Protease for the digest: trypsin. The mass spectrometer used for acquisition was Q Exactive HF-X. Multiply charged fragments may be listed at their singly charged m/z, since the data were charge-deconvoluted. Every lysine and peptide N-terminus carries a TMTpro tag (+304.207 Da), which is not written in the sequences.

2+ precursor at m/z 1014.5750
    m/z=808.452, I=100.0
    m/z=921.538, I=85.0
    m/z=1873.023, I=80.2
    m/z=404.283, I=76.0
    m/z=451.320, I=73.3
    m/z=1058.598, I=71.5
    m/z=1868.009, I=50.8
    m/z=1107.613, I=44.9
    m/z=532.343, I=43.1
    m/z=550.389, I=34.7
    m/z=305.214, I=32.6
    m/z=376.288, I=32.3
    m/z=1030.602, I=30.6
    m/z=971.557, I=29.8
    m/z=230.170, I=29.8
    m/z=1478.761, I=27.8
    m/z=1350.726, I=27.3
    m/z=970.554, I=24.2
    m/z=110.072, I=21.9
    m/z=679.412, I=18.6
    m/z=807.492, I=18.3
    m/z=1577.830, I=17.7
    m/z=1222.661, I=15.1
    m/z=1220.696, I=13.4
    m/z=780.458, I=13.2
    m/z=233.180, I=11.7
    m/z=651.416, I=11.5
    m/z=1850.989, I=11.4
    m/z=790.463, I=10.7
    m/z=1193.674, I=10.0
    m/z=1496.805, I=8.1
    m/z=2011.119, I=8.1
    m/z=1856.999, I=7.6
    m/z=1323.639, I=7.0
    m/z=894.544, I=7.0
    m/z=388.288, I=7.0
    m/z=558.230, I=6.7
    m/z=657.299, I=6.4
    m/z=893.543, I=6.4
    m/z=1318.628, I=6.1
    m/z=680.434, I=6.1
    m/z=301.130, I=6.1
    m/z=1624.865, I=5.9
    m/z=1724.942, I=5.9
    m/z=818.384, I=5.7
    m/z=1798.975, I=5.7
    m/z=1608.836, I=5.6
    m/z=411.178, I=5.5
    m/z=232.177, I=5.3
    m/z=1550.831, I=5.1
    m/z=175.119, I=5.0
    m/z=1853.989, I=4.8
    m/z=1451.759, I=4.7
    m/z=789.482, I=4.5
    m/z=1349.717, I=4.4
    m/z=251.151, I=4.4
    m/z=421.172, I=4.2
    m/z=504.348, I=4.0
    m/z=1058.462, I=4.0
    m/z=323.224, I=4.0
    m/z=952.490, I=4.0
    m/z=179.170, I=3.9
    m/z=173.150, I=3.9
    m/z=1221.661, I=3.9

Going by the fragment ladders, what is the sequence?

The precursor is at m/z 1014.5750, its charge is 2+, and its neutral mass is 2027.135 Da.

y ions, from the C-terminus, starting at water plus a proton (19.018):
y1 451.320: +432.302 = K(+304.21)
y2 550.389: +99.069 = V
y4 807.492: +257.103 = perhaps A + W, or E + Q (order unknown)
y5 970.554: +163.062 = Y
y6 1107.613: +137.059 = H
y7 1220.696: +113.083 = L/I
y9 1496.805: +276.109 = perhaps E + F (order unknown)
y10 1624.865: +128.060 = Q
The gap from the last y ion to the whole peptide (MH+) is 403.28, which corresponds to V with the terminal +304.21

b ladder from the N-terminus, baseline proton = 1.007:
b1 404.283: +403.276 = V with the terminal +304.21
b2 532.343: +128.060 = Q
b3 679.412: +147.069 = F
b4 808.452: +129.040 = E
b5 921.538: +113.086 = L/I
b6 1058.598: +137.060 = H
b7 1221.661: +163.063 = Y
b8 1349.717: +128.056 = Q
b9 1478.761: +129.044 = E
b10 1577.830: +99.069 = V
Remaining mass between the last b ion and MH+ - H2O: 432.30 = K(+304.21)

The peptide VQFELHYQEVK is the match, with a theoretical mass of 2027.134 Da. The mass differences alone cannot distinguish L from I.

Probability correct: 0.99
Peak identities: 451.320 y1 | 550.389 y2 | 807.492 y4 | 970.554 y5 | 1107.613 y6 | 1220.696 y7 | 1496.805 y9 | 1624.865 y10 | 404.283 b1 | 532.343 b2 | 679.412 b3 | 808.452 b4 | 921.538 b5 | 1058.598 b6 | 1221.661 b7 | 1349.717 b8 | 1478.761 b9 | 1577.830 b10 | 789.482 y4-H2O | 790.463 y4-NH3 | 376.288 a1 | 504.348 a2 | 651.416 a3 | 780.458 a4 | 893.543 a5 | 1030.602 a6 | 251.151 internal LH | 301.130 internal HY | 421.172 internal YQE | 558.230 internal HYQE | 110.072 imm(H) | 305.214 whole tag | 894.544 a5 iso1